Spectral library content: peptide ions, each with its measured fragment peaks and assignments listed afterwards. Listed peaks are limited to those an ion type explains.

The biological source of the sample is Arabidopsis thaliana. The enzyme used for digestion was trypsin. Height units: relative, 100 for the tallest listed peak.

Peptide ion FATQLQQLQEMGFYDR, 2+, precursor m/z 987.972
  175.119: 14 [y_1]
  191.117: 9 [a_2]
  212.102: 5 [TQ-18 internal]
  214.154: 3 [QL-28 internal]
  219.112: 17 [b_2]
  230.113: 24 [TQ internal]
  242.149: 8 [QL internal]
  257.123: 3 [QQ internal]
  283.139: 5 [ATQ-18 internal]
  290.145: 7 [y_2]
  301.148: 4 [ATQ internal]
  302.150: 9 [b_3-18]
  320.157: 6 [b_3]
  325.186: 5 [TQL-18 internal]
  343.196: 6 [TQL internal]
  370.207: 12 [QLQ internal]
  414.233: 6 [ATQL internal]
  430.207: 13 [b_4-18]
  448.218: 10 [b_4]
  453.207: 15 [y_3]
  471.256: 4 [TQLQ internal]
  498.267: 5 [QLQQ internal]
  533.308: 7 [a_5]
  543.289: 8 [b_5-18]
  561.302: 13 [b_5]
  600.272: 9 [y_4]
  657.297: 40 [y_5]
  671.345: 6 [b_6-18]
  689.364: 6 [b_6]
  698.814: 3 [y_11-18^2]
  788.336: 36 [y_6]
  800.398: 5 [b_7-17]
  817.424: 5 [b_7]
  819.388: 5 [y_13-18^2]
  899.367: 3 [y_7-18]
  917.379: 38 [y_7]
  930.506: 7 [b_8]
  1027.422: 6 [y_8-18]
  1028.413: 14 [y_8-17]
  1045.436: 66 [y_8]
  1158.519: 72 [y_9]
  1187.591: 2 [b_10]
  1269.559: 23 [y_10-17]
  1286.579: 77 [y_10]
  1397.614: 33 [y_11-17]
  1414.636: 100 [y_11]
  1527.721: 63 [y_12]
  1638.761: 5 [y_13-17]
  1756.838: 5 [y_14]
Estimated confidence: confident

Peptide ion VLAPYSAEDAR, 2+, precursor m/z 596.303
  159.076: 4 [SA internal]
  169.096: 4 [AP internal]
  175.119: 10 [y_1]
  185.165: 30 [a_2]
  213.160: 44 [b_2]
  233.128: 17 [PY-28 internal]
  246.156: 22 [y_2]
  261.124: 10 [PY internal]
  284.196: 8 [b_3]
  454.709: 61 [y_8^2]
  490.229: 13 [y_4]
  561.264: 10 [y_5]
  648.295: 44 [y_6]
  811.358: 36 [y_7]
  908.412: 100 [y_8]
  979.448: 48 [y_9]
Estimated confidence: confident

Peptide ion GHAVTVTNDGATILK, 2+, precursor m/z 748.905
  147.112: 10 [y_1]
  167.092: 21 [a_2]
  173.128: 2 [VT-28 internal]
  195.087: 100 [b_2]
  201.123: 6 [VT internal]
  248.113: 10 [b_3-18]
  260.195: 15 [y_2]
  266.123: 97 [b_3]
  337.198: 12 [a_4]
  365.192: 28 [b_4]
  373.280: 2 [y_3]
  448.229: 14 [b_5-18]
  466.236: 13 [b_5]
  474.327: 7 [y_4]
  547.297: 12 [b_6-18]
  565.306: 10 [b_6]
  602.385: 16 [y_6]
  717.407: 2 [y_7]
  831.448: 8 [y_8]
  895.415: 6 [b_9]
  932.502: 37 [y_9]
  1023.486: 5 [b_11]
  1031.573: 26 [y_10]
  1106.514: 11 [b_12-18]
  1132.617: 68 [y_11]
  1231.686: 43 [y_12]
  1284.703: 4 [y_13-18]
  1302.719: 55 [y_13]
Estimated confidence: confident

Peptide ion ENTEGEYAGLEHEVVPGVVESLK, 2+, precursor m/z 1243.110
  147.112: 4 [y_1]
  155.081: 3 [PG internal]
  254.149: 6 [VPG internal]
  260.196: 4 [y_2]
  327.129: 4 [b_3-18]
  347.227: 13 [y_3]
  353.217: 5 [VVPG internal]
  458.259: 3 [y_4-18]
  476.270: 12 [y_4]
  482.258: 6 [PGVVE internal]
  569.293: 5 [PGVVES internal]
  575.339: 13 [y_5]
  642.232: 5 [b_6-18]
  660.243: 3 [b_6]
  731.433: 4 [y_7]
  796.434: 3 [y_15^2]
  805.292: 5 [b_7-18]
  810.473: 4 [y_8-18]
  828.480: 100 [y_8]
  831.955: 5 [y_16^2]
  894.341: 2 [b_8]
  913.485: 11 [y_17^2]
  927.550: 20 [y_9]
  955.938: 4 [b_18^2]
  1006.520: 15 [y_19^2]
  1026.618: 9 [y_10]
  1064.458: 3 [b_10]
  1071.030: 4 [y_20^2]
  1121.556: 8 [y_21^2]
  1155.662: 10 [y_11]
  1178.574: 4 [y_22^2]
  1193.500: 3 [b_11]
  1234.099: 67 [precursor-18^2]
  1292.718: 19 [y_12]
  1330.547: 8 [b_12]
  1421.762: 15 [y_13]
  1441.580: 5 [b_13-18]
  1459.589: 16 [b_13]
  1558.661: 28 [b_14]
  1591.863: 24 [y_15]
  1629.737: 5 [a_15]
  1639.717: 23 [b_15-18]
  1657.729: 89 [b_15]
  1662.899: 16 [y_16]
  1825.952: 9 [y_17]
  1892.839: 2 [b_18-18]
  2009.959: 9 [b_19]
Estimated confidence: confident

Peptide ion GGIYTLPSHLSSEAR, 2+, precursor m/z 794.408
  228.134: 7 [b_3]
  246.155: 4 [y_2]
  247.107: 3 [YT-18 internal]
  249.158: 1 [IY-28 internal]
  265.118: 2 [YT internal]
  277.153: 1 [IY internal]
  400.204: 1 [y_7^2]
  464.248: 1 [a_5]
  474.232: 9 [b_5-18]
  492.245: 10 [b_5]
  549.264: 5 [y_5]
  587.318: 6 [b_6-18]
  662.342: 2 [y_6]
  680.850: 2 [y_12^2]
  799.397: 4 [y_7]
  886.436: 5 [y_8]
  966.462: 3 [y_9-17]
  983.486: 100 [y_9]
  1096.575: 15 [y_10]
  1197.616: 15 [y_11]
  1360.689: 3 [y_12]
Estimated confidence: confident